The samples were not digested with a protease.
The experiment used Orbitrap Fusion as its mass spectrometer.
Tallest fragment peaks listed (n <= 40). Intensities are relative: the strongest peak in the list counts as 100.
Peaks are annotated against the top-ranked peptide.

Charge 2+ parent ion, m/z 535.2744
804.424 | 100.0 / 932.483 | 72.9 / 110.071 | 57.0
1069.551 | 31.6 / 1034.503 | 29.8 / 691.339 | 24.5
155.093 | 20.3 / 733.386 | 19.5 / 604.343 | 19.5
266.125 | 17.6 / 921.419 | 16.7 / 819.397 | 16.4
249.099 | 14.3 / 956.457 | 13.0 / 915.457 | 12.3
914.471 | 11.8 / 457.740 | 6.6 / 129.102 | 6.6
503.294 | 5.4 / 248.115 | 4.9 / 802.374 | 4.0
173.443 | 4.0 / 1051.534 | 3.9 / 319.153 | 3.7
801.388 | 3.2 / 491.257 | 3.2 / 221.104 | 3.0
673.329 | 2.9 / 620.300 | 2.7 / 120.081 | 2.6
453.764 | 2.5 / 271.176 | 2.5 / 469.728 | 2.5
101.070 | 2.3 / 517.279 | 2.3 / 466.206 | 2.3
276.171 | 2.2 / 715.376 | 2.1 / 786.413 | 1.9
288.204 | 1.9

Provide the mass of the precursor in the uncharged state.
1068.534 Da. Working: subtract the proton mass 1.00728 from the m/z, then multiply by 2.

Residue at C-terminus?
The residue is leucine or isoleucine (L/I).

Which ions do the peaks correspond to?
101.070 Imm-Q | 110.071 Imm-H | 248.115 b2-H2O | 249.099 b2-NH3 | 266.125 b2 | 271.176 y2-NH3 | 288.204 y2 | 319.153 b3-H2O | 457.740 y8-H2O(2+) | 466.206 b4 | 469.728 b8(2+) | 503.294 y4 | 604.343 y5 | 715.376 y6-H2O | 733.386 y6 | 786.413 y7-H2O | 804.424 y7 | 914.471 y8-H2O | 915.457 y8-NH3 | 921.419 b8-NH3 | 932.483 y8

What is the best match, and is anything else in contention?
HQAETSQRL, probability 99%

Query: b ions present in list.
b2, b4 and b8.

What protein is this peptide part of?
Tastin (TROAP, Q12815), residues 74 to 82.